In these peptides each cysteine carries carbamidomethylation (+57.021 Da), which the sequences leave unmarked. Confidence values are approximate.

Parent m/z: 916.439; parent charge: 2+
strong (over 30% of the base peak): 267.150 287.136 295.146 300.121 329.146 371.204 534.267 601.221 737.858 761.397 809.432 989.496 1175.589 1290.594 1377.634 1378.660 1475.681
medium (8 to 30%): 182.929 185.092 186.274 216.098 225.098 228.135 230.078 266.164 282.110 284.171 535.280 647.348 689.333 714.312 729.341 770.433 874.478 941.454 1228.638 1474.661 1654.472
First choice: (pyro)-QVFPSDWDINIYSHK
Match confidence: 99%
Lower-ranked matches: none close
Formula: C86H118N20O25 | Calculated monoisotopic mass: 1830.8577 Da | Backbone bonds with an ion: 11 of 14 | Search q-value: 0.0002
Identified fragments:
m/z 185.092: PS internal
m/z 225.098: SH internal
m/z 228.135: IN internal
m/z 267.150: y2-NH3+
m/z 282.110: PSD-H2O internal
m/z 284.171: y2+
m/z 300.121: PSD internal
m/z 371.204: y3+
m/z 534.267: y4+
m/z 647.348: y5+
m/z 689.333: y11++
m/z 714.312: PSDWDI internal
m/z 729.341: y12-NH3++
m/z 737.858: y12++
m/z 761.397: y6+
m/z 874.478: y7+
m/z 989.496: y8+
m/z 1175.589: y9+
m/z 1290.594: y10+
m/z 1377.634: y11+

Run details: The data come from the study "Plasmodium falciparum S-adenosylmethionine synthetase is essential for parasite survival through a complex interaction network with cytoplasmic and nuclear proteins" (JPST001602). Sample conditions: organism: Plasmodium falciparum; strain: NF54; extract: streptavidin pull-down of biotinylated proteins; method: nanoLC-MS/MS Orbitrap Exploris 480 DDA positive mode. Proteolysis: trypsin. The data were collected using HCD fragmentation.